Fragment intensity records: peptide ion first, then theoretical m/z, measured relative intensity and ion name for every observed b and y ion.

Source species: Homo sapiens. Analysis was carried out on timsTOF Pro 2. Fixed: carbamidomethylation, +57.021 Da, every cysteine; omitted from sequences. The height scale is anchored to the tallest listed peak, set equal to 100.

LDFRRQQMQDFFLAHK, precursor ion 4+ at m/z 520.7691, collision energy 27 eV
m/z 284.172 (26) "y2+"
m/z 355.209 (27) "y3+"
m/z 408.727 (18) "b6++"
m/z 468.293 (63) "y4+"
m/z 472.757 (18) "b7++"
m/z 538.277 (27) "b8++"
m/z 602.306 (19) "b9++"
m/z 615.361 (21) "y5+"
m/z 659.820 (100) "b10++"
m/z 733.354 (57) "b11++"
m/z 762.430 (11) "y6+"
m/z 806.888 (21) "b12++"
m/z 877.457 (22) "y7+"

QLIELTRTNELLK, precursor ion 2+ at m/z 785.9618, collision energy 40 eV
m/z 260.197 (97) "y2+"
m/z 355.234 (87) "b3+"
m/z 373.281 (45) "y3+"
m/z 484.277 (46) "b4+"
m/z 597.361 (40) "b5+"
m/z 717.414 (33) "y6+"
m/z 974.563 (56) "y8+"
m/z 1069.600 (100) "b9+"
m/z 1198.643 (33) "b10+"
m/z 1216.690 (33) "y10+"
m/z 1311.727 (14) "b11+"
m/z 1329.774 (41) "y11+"
m/z 1424.811 (59) "b12+"

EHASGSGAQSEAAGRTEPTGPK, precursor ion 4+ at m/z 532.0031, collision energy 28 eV
m/z 201.621 (6) "y4++"
m/z 301.187 (46) "y3+"
m/z 338.146 (53) "b3+"
m/z 349.149 (97) "b8++"
m/z 413.178 (77) "b9++"
m/z 499.287 (60) "y5+"
m/z 507.272 (55) "y10++"
m/z 542.791 (41) "y11++"
m/z 607.312 (65) "y12++"
m/z 626.253 (89) "b7+"
m/z 650.828 (100) "y13++"
m/z 697.290 (48) "b8+"
m/z 714.857 (90) "y14++"
m/z 750.376 (34) "y15++"
m/z 825.349 (17) "b9+"
m/z 1013.537 (33) "y10+"

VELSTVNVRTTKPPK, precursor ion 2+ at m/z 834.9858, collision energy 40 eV
m/z 341.218 (100) "y3+"
m/z 629.350 (84) "b6+"
m/z 743.393 (63) "b7+"
m/z 1040.621 (69) "y9+"
m/z 1139.690 (73) "y10+"
m/z 1328.753 (30) "b12+"

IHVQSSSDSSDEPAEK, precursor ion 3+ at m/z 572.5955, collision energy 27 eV
m/z 347.193 (60) "y3+"
m/z 350.219 (14) "b3+"
m/z 427.704 (59) "b8++"
m/z 444.245 (25) "y4+"
m/z 489.207 (35) "y9++"
m/z 652.341 (38) "b6+"
m/z 688.315 (61) "y6+"
m/z 739.373 (65) "b7+"
m/z 775.347 (100) "y7+"
m/z 862.379 (53) "y8+"
m/z 941.432 (22) "b9+"
m/z 1064.438 (22) "y10+"

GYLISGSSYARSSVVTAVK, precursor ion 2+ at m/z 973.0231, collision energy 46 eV
m/z 246.181 (100) "y2+"
m/z 334.176 (56) "b3+"
m/z 418.266 (73) "y4+"
m/z 447.260 (47) "b4+"
m/z 517.334 (66) "y5+"
m/z 616.403 (10) "y6+"
m/z 678.346 (66) "b7+"
m/z 765.378 (58) "b8+"
m/z 928.441 (59) "b9+"
m/z 1017.605 (43) "y10+"
m/z 1267.700 (85) "y12+"
m/z 1329.643 (63) "b13+"
m/z 1699.865 (52) "b17+"

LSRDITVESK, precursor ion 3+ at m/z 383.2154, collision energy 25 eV
m/z 234.145 (30) "y2+"
m/z 236.629 (51) "b4++"
m/z 357.224 (31) "b3+"
m/z 363.187 (24) "y3+"
m/z 462.256 (36) "y4+"
m/z 472.251 (28) "b4+"
m/z 474.261 (22) "y8++"
m/z 517.777 (100) "y9++"
m/z 563.304 (57) "y5+"
m/z 585.336 (38) "b5+"
m/z 676.388 (17) "y6+"
m/z 686.383 (20) "b6+"

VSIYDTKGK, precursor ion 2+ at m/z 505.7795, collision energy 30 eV
m/z 204.134 (21) "y2+"
m/z 332.229 (9) "y3+"
m/z 433.277 (14) "y4+"
m/z 548.304 (32) "y5+"
m/z 711.367 (100) "y6+"
m/z 824.451 (19) "y7+"
m/z 911.483 (30) "y8+"

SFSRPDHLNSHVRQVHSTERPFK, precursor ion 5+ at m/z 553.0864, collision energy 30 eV
m/z 294.181 (39) "y2+"
m/z 391.234 (32) "y3+"
m/z 414.193 (63) "b7++"
m/z 432.732 (38) "y7++"
m/z 470.735 (43) "b8++"
m/z 478.241 (51) "b4+"
m/z 501.262 (69) "y8++"
m/z 527.757 (66) "b9++"
m/z 571.273 (65) "b10++"
m/z 676.378 (36) "y5+"
m/z 690.321 (73) "b6+"
m/z 742.410 (68) "y12++"
m/z 777.425 (33) "y6+"
m/z 827.379 (48) "b7+"
m/z 831.416 (10) "b14++"
m/z 854.456 (4) "y14++"
m/z 864.457 (100) "y7+"
m/z 880.951 (58) "b15++"
m/z 911.477 (60) "y15++"
m/z 968.019 (32) "y16++"
m/z 1001.516 (16) "y8+"
m/z 1141.538 (23) "b10+"
m/z 1228.643 (35) "y10+"

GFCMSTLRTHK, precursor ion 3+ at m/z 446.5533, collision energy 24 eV
m/z 365.128 (26) "b3+"
m/z 421.746 (50) "y7++"
m/z 487.266 (100) "y8++"
m/z 541.320 (28) "y4+"
m/z 567.281 (100) "y9++"
m/z 654.405 (47) "y5+"
m/z 755.452 (43) "y6+"
m/z 842.484 (40) "y7+"
m/z 973.525 (44) "y8+"

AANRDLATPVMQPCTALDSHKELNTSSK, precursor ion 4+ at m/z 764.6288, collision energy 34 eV
m/z 570.795 (25) "b11++"
m/z 623.307 (57) "y11++"
m/z 634.824 (70) "b12++"
m/z 641.337 (34) "b6+"
m/z 649.352 (40) "y6+"
m/z 679.849 (60) "y12++"
m/z 712.374 (58) "b7+"
m/z 765.892 (42) "y14++"
m/z 813.421 (33) "b8+"
m/z 894.433 (100) "y16++"
m/z 958.463 (95) "y17++"
m/z 1009.543 (35) "b10+"
m/z 1023.983 (42) "y18++"
m/z 1073.517 (46) "y19++"
m/z 1122.043 (30) "y20++"
m/z 1268.642 (26) "b12+"